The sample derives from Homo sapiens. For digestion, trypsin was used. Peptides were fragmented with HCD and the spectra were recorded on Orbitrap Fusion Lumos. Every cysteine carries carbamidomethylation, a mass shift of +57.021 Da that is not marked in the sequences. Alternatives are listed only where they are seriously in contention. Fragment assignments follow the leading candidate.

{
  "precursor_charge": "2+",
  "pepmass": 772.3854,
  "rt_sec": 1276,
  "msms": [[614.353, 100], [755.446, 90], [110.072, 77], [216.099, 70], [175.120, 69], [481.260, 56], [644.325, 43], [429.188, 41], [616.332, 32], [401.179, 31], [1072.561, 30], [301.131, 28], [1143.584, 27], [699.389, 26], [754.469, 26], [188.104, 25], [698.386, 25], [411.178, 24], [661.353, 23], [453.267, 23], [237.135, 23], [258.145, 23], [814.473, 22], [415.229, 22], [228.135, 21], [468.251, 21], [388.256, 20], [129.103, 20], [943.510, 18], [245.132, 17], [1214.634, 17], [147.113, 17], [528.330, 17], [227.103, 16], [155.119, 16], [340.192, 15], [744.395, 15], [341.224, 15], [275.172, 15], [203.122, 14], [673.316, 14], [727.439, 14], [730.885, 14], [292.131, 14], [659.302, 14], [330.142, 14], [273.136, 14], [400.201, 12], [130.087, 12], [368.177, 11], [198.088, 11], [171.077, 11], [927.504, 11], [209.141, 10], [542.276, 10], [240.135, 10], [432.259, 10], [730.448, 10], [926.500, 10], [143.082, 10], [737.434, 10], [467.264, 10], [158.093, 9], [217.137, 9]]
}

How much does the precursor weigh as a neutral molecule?
Multiplying (m/z − 1.00728) by 2 gives a neutral mass of 1542.756 Da.

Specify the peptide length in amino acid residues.
A total of 14 residues.

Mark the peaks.
147.11 y1 | 275.17 y2 | 388.26 y3 | 614.35 y5 | 727.44 y6 | 814.47 y7 | 943.51 y8 | 1072.56 y9 | 1143.58 y10 | 1214.63 y11 | 216.10 b2 | 330.14 b3 | 401.18 b4 | 129.10 y1-H2O | 130.09 y1-NH3 | 258.15 y2-NH3 | 926.50 y8-NH3 | 198.09 b2-H2O | 188.10 a2 | 927.50 y8-NH3 13C

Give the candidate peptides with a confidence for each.
NTNAAEESLPEIQK
Confidence: almost certain, 99%

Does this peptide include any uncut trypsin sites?
There are none.

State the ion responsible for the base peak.
For m/z 614.353, the assignment is y5: the last 5 residues (PEIQK), charge 1+.

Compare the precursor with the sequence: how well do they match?
The calculated value is m/z 772.3836, and the resulting error is +2.4 ppm.